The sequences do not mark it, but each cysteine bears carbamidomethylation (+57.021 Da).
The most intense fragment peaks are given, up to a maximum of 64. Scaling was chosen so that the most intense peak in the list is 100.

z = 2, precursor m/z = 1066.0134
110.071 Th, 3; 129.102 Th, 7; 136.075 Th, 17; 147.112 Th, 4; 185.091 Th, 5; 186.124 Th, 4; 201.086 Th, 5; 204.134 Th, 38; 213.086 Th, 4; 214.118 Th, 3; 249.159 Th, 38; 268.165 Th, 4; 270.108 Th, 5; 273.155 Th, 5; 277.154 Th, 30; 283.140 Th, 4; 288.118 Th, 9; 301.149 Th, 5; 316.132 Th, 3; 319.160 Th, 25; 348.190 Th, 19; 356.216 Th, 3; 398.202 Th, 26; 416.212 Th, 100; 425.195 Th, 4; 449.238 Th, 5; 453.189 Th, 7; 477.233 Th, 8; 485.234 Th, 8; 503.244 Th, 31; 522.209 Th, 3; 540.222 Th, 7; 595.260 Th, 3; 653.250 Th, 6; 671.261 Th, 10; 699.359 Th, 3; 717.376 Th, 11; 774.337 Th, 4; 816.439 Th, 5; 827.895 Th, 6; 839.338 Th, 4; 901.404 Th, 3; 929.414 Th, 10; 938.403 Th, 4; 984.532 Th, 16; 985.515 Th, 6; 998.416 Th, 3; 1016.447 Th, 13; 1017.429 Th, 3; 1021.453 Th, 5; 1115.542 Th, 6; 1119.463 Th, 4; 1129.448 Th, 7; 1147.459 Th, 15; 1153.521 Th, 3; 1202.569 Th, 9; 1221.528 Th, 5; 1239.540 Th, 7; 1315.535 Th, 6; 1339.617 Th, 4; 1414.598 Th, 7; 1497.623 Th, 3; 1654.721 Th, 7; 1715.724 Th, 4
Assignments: y1 (147.112), y2 (204.134), y3 (319.160), y4 (416.212), y5 (503.244), y7 (717.376), y8 (816.439), y10 (984.532), y16^2 (827.895), b2 (277.154), b3 (348.190), b4 (477.233), b8 (929.414), b9 (1016.447), y1-H2O (129.102), y2-H2O (186.124), y3-H2O (301.149), y4-H2O (398.202), y5-H2O (485.234), y7-H2O (699.359), a2 (249.159), a4 (449.238), int. PS (185.091), int. AE (201.086), int. PN[Deamidated] (213.086), int. PAV (268.165), int. PN[Deamidated]G (270.108), int. PSM (316.132), int. PSMH (453.189), int. PSMHS (540.222), int. PSMHSM (671.261), imm. H (110.071), imm. Y (136.075)
Rank 1: YIAEPSMHSMPAVTLSPN[Deamidated]GK - almost certain, 99%
Mods: deamidation on N18
Formula: C93H147N23O30S2
Error: -0.1 ppm
Matched intensity: 75%
Bonds covered: 13 of 19
From protein: Pre-mRNA-processing factor 17 (CDC40, O60508)
Residues: 455-474
Taxon: Homo sapiens

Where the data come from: Organism of origin: Homo sapiens. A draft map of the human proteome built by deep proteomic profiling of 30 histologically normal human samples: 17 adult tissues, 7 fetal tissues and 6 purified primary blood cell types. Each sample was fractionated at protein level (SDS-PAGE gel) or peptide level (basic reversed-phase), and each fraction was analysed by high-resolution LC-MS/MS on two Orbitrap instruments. Experimental condition: clinical group: histologically normal; time: adult; material: CD8+ T cells; extract: basic reversed-phase peptide fractionation; method: basic reversed-phase fractionation, LTQ Orbitrap Elite; fraction: 17. Protease: trypsin. Peptides were fragmented with HCD.